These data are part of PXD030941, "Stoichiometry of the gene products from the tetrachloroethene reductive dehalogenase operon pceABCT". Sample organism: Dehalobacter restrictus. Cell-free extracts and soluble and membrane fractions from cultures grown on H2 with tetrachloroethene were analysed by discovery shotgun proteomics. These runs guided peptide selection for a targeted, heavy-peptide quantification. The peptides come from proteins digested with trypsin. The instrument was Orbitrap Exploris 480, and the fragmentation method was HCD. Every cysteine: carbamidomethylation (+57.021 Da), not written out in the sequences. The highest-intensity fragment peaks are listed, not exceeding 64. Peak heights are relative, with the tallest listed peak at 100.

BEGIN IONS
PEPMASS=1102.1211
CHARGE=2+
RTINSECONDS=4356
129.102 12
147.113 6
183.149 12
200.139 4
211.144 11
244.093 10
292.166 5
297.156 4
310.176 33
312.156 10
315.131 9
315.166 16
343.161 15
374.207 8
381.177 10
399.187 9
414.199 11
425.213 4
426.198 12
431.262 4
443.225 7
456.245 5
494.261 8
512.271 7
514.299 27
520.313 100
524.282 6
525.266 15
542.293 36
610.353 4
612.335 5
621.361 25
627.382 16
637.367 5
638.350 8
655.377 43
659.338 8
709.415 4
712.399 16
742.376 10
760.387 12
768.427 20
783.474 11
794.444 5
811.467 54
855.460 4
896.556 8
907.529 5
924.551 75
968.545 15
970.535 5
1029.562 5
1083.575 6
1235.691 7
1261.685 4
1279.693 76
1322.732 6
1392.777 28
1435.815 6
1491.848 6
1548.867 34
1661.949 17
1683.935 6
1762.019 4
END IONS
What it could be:
#1 KADQVIGVIPVDSIFTPIYK - high
Monoisotopic mass: 2202.2300 Da
Matched intensity: 93%
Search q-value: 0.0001
Protein match: DNA-directed RNA polymerase subunit alpha (rpoA, A0A857DEH5)
Protein's organism: Dehalobacter restrictus
Explained peaks:
129.102 → y1-H2O
147.113 → y1
183.149 → int(IP-CO)
200.139 → b2
211.144 → int(IP)
244.093 → int(DQ)
292.166 → y2-H2O
297.156 → b3-H2O
310.176 → y2
312.156 → int(PVD)
315.131 → int(ADQ)
315.166 → b3
343.161 → int(DQV)
374.207 → int(PIY)
399.187 → int(PVDS)
414.199 → int(ADQV)
425.213 → b4-H2O
426.198 → b4-NH3
443.225 → b4
456.245 → int(DQVI)
512.271 → int(PVDSI)
514.299 → a5
520.313 → y4
524.282 → b5-H2O
525.266 → b5-NH3
542.293 → b5
621.361 → y5
627.382 → a6
637.367 → b6-H2O
638.350 → b6-NH3
655.377 → b6
659.338 → int(PVDSIF)
712.399 → b7
768.427 → y6
783.474 → a8
794.444 → b8-NH3
811.467 → b8
896.556 → a9
907.529 → b9-NH3
924.551 → b9
968.545 → y8
1029.562 → y19-NH3^2
1083.575 → y9
1235.691 → b12
1261.685 → y11-H2O
1279.693 → y11
1322.732 → b13
1392.777 → y12
1435.815 → b14
1491.848 → y13
1548.867 → y14
1661.949 → y15
1683.935 → b16